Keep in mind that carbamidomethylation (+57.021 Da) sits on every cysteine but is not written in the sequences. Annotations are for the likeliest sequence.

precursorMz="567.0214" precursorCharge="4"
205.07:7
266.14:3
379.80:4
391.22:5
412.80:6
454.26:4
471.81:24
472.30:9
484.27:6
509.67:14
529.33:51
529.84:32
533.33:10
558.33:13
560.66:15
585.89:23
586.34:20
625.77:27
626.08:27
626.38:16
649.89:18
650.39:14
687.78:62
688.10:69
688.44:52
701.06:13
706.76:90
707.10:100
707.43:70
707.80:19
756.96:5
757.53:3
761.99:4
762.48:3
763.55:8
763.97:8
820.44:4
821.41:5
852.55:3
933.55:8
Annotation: {"205.07": "b2", "266.14": "y4²⁺", "391.22": "b4", "484.27": "b9²⁺", "529.33": "y9²⁺", "585.89": "y10²⁺", "625.77": "y16³⁺", "649.89": "y11²⁺", "688.10": "y18³⁺", "706.76": "y19³⁺", "707.43": "y12²⁺", "757.53": "y6", "852.55": "b8"}
Rank 1: FGGEARAYDQIDNAPEERAR - 0.99
Precursor error: -0.2 ppm | Cleavages seen: 9 of 19 | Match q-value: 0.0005 | Protein match: Elongation factor Tu (tuf, A0A1E7YQP0) | Species: Acidithiobacillus caldus

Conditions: Origin (species): Acidithiobacillus caldus. Recorded for this sample: material: planktonic cells. The digest was prepared with trypsin. Spectra from LTQ Orbitrap Elite. Fragment tolerance: 0.5 m/z.